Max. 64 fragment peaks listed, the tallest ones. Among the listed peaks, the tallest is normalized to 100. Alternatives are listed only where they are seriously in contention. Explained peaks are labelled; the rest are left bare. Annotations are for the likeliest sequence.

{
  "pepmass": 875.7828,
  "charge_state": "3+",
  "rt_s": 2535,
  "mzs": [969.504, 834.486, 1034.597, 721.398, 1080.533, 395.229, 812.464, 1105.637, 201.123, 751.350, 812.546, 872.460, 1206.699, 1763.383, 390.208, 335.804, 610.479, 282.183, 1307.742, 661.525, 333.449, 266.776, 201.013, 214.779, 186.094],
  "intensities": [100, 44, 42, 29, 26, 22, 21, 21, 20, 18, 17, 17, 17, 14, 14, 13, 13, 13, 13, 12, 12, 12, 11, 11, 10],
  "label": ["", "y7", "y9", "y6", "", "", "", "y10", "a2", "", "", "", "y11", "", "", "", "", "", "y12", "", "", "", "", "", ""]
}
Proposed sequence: EVASKTSDVAGDGTTTATVLAQAIYR - 60%; else something else - 40%

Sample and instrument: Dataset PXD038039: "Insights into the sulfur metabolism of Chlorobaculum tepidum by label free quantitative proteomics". This one is from Chlorobaculum tepidum TLS. The sample: material: extracellular sulfur globules; time: 20 hours post incubation. Digested with trypsin. Method used for fragmentation: HCD.